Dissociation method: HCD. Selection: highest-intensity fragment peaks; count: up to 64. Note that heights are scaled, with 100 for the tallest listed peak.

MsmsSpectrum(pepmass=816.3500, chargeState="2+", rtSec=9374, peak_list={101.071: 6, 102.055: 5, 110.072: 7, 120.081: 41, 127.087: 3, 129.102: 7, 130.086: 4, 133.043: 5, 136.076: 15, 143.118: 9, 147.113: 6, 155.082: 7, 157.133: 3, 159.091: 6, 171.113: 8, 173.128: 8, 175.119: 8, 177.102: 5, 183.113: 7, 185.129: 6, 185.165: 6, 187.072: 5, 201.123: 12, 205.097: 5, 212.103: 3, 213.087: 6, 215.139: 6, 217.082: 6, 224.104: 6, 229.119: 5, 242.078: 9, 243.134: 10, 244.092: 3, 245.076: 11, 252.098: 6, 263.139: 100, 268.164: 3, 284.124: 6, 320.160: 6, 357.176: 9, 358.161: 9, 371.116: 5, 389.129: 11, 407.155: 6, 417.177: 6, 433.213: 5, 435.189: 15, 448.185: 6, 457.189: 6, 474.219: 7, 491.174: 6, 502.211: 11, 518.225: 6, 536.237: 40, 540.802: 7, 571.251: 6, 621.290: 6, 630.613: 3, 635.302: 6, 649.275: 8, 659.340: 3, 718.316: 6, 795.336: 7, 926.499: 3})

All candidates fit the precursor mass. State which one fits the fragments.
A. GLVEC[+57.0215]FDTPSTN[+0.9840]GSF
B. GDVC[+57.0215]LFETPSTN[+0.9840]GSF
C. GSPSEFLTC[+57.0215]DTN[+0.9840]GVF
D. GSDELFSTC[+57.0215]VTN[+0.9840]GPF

It is D, GSDELFSTC[+57.0215]VTN[+0.9840]GPF. The matched b and y ions number 1 for A, 0 for B, 0 for C and 9 for D.

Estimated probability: 99%
Ions assigned: 102.055 (imm E) | 120.081 (imm F) | 127.087 (int(GP-CO)) | 133.043 (imm C(cam)) | 155.082 (int(GP)) | 173.128 (int(VT-CO)) | 183.113 (int(VT-H2O)) | 201.123 (int(VT)) | 215.139 (int(EL-CO)) | 217.082 (int(TN[+0.9840])) | 242.078 (b3-H2O) | 243.134 (int(EL)) | 245.076 (int(DE)) | 263.139 (y2) | 320.160 (y3) | 358.161 (int(DEL)) | 371.116 (b4-H2O) | 389.129 (b4) | 417.177 (y4-H2O) | 435.189 (y4) | 448.185 (int(STC[+57.0215]V)) | 474.219 (a5) | 502.211 (b5) | 518.225 (y5-H2O) | 536.237 (y5) | 621.290 (a6) | 635.302 (y6) | 649.275 (b6) | 718.316 (b7-H2O) | 795.336 (y7)